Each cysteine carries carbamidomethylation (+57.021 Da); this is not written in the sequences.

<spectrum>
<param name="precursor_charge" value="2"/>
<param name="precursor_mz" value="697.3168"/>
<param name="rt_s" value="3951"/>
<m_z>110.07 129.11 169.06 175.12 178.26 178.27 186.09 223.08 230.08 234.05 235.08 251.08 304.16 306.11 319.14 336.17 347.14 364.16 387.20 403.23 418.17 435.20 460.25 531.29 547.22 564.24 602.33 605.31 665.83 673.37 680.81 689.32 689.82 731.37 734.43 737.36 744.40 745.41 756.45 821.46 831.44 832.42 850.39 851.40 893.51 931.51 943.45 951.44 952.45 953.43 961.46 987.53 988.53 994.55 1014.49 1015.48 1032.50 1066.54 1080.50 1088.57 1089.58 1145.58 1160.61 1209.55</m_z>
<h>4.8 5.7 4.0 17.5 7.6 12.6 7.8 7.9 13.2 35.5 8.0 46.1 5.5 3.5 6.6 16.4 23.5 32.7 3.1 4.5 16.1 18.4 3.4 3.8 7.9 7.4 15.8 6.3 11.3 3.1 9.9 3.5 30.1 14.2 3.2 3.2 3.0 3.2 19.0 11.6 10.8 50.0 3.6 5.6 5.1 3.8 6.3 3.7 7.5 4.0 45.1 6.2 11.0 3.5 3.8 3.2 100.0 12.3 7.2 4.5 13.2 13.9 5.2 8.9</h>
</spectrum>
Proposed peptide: GQEQTNMGLMER
Posterior probability: 0.90
Alternatives: nothing close
Theoretical neutral mass: 1392.6126 Da
Error: +4.6 ppm
Intensity explained: 10%
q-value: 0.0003
Protein: Probable transcriptional regulator protein, AraC family (RHE_PE00361, Q2K102)
Location: 242-253
Organism: Rhizobium etli
Peak assignments:
ion	m/z
y3	435.20
y1	175.12
y3-NH3	418.17
b2	186.09
y5	605.31
y2	304.16
b2-NH3	169.06
y8	951.44
y7	850.39
Another precursor seems to contribute: M[+15.9949]SATGVSAADVVNR (2+), giving b2 235.08, b3 306.11, y5 602.33, y6 673.37, y7 744.40, y8 831.44, y10 987.53, y11 1088.57

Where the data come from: Sample origin: Rhizobium etli CFN 42. Conditions of this sample: strain: CFN42; material: bacteroids from root nodules; setting: symbiosis with Phaseolus vulgaris; time: 18 days post-inoculation. The protease here was trypsin. Spectra from LTQ, fragmentation method HCD.